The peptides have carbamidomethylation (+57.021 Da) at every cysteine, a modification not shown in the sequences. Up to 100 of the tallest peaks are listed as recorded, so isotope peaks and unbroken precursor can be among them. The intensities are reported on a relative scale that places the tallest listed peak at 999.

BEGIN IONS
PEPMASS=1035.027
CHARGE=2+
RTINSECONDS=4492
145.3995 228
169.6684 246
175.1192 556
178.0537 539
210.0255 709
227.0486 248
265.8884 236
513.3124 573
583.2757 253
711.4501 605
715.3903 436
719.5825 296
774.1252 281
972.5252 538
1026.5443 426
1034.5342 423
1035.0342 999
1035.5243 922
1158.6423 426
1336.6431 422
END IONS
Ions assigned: y(1)+ +R (175.1192), y(4)+ +PQL (513.3124), y(6)+ +AM (715.3903), y(8)+ +KE (972.5252), y(10)+ +SV (1158.6423), b(13)-H2O+ (1336.6431)
Candidate peptides:
#1 ATGIQSDTHSVKEAMPQLR [probable]
Modified residues: none
Elemental formula: C86H145N27O30S
Calculated mass: 2068.0371 Da
Explained intensity: 32%
Bond coverage: 5 of 18
Protein: Uncharacterized protein (LtaPh_3510900, A0A640KU04)
Protein positions: 465-483
Organism: Leishmania tarentolae
Neutral mass: 2068.039 Da
Residues whose order the peaks leave open: A1-H9, S10-V11, K12-E13, A14-M15, P16-L18

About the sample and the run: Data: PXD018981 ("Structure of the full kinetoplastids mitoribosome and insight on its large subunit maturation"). Species listed for the study: Leishmania tarentolae and Trypanosoma cruzi cruzi. Protease for the digest: trypsin. Spectra were recorded on Q Exactive using HCD fragmentation.